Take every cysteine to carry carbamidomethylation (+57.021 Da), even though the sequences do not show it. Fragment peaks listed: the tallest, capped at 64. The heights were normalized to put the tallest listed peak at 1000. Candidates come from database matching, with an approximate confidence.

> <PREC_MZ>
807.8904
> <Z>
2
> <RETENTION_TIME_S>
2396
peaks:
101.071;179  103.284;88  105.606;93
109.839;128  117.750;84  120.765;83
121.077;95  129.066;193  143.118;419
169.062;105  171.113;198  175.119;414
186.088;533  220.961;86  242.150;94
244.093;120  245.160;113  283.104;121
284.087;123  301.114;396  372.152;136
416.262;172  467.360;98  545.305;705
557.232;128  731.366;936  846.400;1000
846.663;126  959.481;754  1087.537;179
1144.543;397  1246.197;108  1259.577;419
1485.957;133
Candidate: VAGQDGQIDADELQR
Confidence in the match: 0.99
Mods: none
Monoisotopic mass: 1613.7645 Da
Precursor mass error: +1.1 ppm
Intensity explained: 76%
Organism: Homo sapiens
Precursor neutral mass: 1613.766 Da
Residues the ladder does not order: V1-A2, G3-Q4, D5-G6, A10-D11, L13-Q14
Fragment assignments:
immonium Q: 101.071
internal AG: 129.066
a2+: 143.118
b2+: 171.113
y1+: 175.119
internal GQ: 186.088
internal QI: 242.150
internal QD: 244.093
internal GQD: 301.114
internal AGQD: 372.152
y3+: 416.262
y4+: 545.305
y6+: 731.366
y7+: 846.400
y8+: 959.481
y9+: 1087.537
y11+: 1259.577

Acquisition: Sample organism: Homo sapiens. Sample conditions: strain: HUVEC (primary human umbilical vein endothelial cells); material: endothelial cells; extract: cytoplasmic protein fraction; treatment: untreated control; method: Q Exactive, data-dependent acquisition, label-free. The method of fragmentation was HCD.